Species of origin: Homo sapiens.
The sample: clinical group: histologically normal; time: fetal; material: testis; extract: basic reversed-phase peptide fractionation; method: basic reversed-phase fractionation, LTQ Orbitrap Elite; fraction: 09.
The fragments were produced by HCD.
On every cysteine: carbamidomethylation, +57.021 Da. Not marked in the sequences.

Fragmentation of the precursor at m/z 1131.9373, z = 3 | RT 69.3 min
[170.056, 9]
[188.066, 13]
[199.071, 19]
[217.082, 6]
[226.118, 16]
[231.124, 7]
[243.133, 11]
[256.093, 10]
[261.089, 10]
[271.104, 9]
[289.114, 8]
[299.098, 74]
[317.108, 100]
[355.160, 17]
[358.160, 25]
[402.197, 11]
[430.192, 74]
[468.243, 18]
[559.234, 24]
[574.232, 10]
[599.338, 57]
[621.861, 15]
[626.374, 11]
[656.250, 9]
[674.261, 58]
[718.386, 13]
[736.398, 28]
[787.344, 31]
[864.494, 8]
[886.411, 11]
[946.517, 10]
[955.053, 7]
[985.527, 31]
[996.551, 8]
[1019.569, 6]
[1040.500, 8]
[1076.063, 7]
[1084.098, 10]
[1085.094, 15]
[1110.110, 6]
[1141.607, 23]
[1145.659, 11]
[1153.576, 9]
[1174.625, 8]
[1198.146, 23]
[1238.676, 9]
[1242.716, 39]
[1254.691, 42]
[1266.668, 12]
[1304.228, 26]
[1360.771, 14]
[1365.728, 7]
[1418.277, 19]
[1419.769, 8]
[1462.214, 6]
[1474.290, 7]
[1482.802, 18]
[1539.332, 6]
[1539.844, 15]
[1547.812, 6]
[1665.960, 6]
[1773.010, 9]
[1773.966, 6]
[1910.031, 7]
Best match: [+43.0058]-GSEIEDLVLLDEESRPVNLPPALKHPQELL
Probability correct: 99%
Formula: C150H245N39O50 | Organism: Homo sapiens
Explained peaks:
- b_2-H2O, 170.056
- b_2, 188.066
- internal-SE-H2O, 199.071
- internal-SE, 217.082
- internal-PQ, 226.118
- internal-EI, 243.133
- a_3, 289.114
- b_3-H2O, 299.098
- b_3, 317.108
- internal-PQE, 355.160
- internal-IED, 358.160
- a_4, 402.197
- b_4, 430.192
- internal-PQEL, 468.243
- b_5, 559.234
- y_5, 599.338
- y_11++, 621.861
- b_6-H2O, 656.250
- b_6, 674.261
- y_6-H2O, 718.386
- y_6, 736.398
- b_7, 787.344
- y_7, 864.494
- b_8, 886.411
- y_17++, 955.053
- y_18++, 1019.569
- y_19++, 1084.098
- y_20++, 1141.607
- y_10, 1145.659
- y_21++, 1198.146
- y_11, 1242.716
- y_22++, 1254.691
- y_23++, 1304.228
- y_24++, 1360.771
- y_25++, 1418.277
- y_26-NH3++, 1474.290
- y_26++, 1482.802
- y_27++, 1539.332
- y_27++ isotope, 1539.844
- y_15, 1665.960